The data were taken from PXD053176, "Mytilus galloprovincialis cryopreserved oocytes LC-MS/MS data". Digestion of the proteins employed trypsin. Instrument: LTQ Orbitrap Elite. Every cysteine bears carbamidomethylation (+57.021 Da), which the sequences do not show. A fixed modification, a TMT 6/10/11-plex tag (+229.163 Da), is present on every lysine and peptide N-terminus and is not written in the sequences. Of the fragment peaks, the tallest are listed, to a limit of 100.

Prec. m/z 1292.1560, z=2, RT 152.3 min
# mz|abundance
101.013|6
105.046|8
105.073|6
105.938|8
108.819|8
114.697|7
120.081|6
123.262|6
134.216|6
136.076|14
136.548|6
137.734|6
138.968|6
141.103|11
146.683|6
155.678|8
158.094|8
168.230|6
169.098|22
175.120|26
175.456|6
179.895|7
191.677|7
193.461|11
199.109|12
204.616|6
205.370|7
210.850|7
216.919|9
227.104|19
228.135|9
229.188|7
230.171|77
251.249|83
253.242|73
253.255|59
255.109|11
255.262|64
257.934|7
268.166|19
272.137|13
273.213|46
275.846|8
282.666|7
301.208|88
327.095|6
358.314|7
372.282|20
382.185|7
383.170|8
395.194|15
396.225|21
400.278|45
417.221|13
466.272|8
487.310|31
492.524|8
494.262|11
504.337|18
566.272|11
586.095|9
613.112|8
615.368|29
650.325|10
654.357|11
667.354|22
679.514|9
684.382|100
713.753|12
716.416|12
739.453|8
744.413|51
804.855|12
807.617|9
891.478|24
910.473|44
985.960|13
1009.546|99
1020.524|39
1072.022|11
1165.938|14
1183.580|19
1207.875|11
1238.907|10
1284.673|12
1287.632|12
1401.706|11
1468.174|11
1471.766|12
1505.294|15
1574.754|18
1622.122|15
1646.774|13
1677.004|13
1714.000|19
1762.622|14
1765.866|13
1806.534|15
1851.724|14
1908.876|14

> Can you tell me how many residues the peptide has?
20 residues.

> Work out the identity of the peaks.
175.12 y1, 417.22 y3, 684.38 y6, 910.47 y8, 1009.55 y9, 1287.63 y11, 301.21 b1, 400.28 b2, 487.31 b3, 615.37 b4, 744.41 b5, 891.48 b6, 1020.52 b7, 1183.58 b8, 1574.75 b11, 158.09 y1-NH3, 272.14 y2-NH3, 667.35 y6-NH3, 273.21 a1, 372.28 a2, 716.42 a5, 141.10 int PA-CO, 169.10 int PA, 199.11 int PE-CO, 227.10 int PE, 228.14 int VQ, 268.17 int PAV, 395.19 int PEPA, 396.23 int PAVQ, 494.26 int PEPAV, 120.08 imm F, 136.08 imm Y, 230.17 intact tag

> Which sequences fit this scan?
AVSQEFEYIYDVPEPAVQNR
Match confidence: almost certain

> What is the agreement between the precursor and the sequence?
The m/z should be 1292.1501 in theory, so the error is +4.6 ppm.